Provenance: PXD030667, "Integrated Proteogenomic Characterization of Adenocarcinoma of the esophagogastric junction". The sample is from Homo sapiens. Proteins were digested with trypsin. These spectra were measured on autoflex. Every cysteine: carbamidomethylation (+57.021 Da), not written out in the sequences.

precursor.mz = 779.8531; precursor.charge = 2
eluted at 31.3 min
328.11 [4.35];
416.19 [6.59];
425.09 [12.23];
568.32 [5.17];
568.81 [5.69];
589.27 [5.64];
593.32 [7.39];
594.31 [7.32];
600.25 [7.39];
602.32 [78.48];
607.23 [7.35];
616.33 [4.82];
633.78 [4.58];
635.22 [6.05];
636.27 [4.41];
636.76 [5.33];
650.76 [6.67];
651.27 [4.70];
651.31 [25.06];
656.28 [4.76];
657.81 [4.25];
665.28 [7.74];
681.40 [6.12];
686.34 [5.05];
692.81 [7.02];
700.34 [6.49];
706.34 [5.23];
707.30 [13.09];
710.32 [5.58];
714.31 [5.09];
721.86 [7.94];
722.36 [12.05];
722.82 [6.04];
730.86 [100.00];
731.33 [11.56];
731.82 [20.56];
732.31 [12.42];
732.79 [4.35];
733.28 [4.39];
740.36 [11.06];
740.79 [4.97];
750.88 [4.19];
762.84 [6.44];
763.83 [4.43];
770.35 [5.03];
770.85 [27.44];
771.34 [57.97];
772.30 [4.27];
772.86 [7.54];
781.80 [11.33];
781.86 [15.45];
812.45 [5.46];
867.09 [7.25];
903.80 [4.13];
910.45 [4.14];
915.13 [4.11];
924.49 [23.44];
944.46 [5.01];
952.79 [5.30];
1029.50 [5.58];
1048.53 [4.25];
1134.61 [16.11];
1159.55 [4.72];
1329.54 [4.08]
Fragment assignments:
681.40	y6+
924.49	y8+ +NE
1134.61	y10+ +PI
651.31	y11++ +S[+79.9663]
425.09	b3+ +CPS[+79.9663]
635.22	b5+ +PI
602.32	y11-H3PO4++
657.81	b12-H3PO4++
607.23	a5+
730.86	p-H3PO4++
770.85	p-H2O++
771.34	p-NH3++
Proposed sequence: CPS[+79.9663]PINEHNGLIK
Est. probability: 0.90
Next best: none close
Mods: phosphorylation on S3; Elemental formula: C63H104N19O23PS; Mass error: -6.0 ppm; Share of listed intensity explained: 51%; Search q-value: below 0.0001; Protein's organism: Homo sapiens; Residues whose order the peaks leave open: C1-P2, P4-I5, N6-E7, H8-K13